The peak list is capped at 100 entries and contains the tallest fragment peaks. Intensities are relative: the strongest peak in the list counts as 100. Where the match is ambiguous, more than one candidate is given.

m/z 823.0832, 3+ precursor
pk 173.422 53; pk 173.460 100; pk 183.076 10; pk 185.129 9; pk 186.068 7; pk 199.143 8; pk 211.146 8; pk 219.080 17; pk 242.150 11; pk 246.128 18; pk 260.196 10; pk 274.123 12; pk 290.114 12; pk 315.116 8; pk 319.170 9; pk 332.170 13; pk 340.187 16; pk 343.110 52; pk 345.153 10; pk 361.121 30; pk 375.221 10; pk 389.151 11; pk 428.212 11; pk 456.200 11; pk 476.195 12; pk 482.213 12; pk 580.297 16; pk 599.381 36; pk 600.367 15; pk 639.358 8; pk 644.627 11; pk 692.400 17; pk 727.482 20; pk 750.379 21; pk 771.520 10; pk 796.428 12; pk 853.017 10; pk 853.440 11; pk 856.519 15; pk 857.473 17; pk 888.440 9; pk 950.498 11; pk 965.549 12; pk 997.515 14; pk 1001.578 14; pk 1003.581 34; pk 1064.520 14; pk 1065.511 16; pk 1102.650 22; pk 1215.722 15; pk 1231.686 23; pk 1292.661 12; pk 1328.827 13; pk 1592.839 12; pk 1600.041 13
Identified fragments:
183.076 → b2-H2O
260.196 → y2
340.187 → internal PEI
343.110 → b3-H2O
361.121 → b3
389.151 → internal C[Carbamidomethyl]LD
456.200 → b4-H2O
599.381 → y5
727.482 → y6
796.428 → y13(2+)
856.519 → y7
997.515 → y17(2+)
1003.581 → y8
1231.686 → y10
Ranking:
1. EAC[Carbamidomethyl]LAM[Oxidation]ALSC[Carbamidomethyl]LDIFEKPEILK (90%)
Elemental formula: C108H179N25O34S3 | Theoretical neutral mass: 2466.2208 Da | Precursor mass error: +2.8 ppm | Bonds covered: 9 of 20 | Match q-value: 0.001 | Protein match: Peptidase M20 domain-containing protein 2 (amaA, D5RD34)

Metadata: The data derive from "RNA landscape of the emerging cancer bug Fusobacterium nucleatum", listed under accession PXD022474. Taxon: Fusobacterium nucleatum subsp. nucleatum ATCC 23726. Conditions of this sample: strain: ATCC 23726. Proteolytic enzyme: trypsin. The spectra come from Orbitrap Fusion, and fragmentation was by HCD.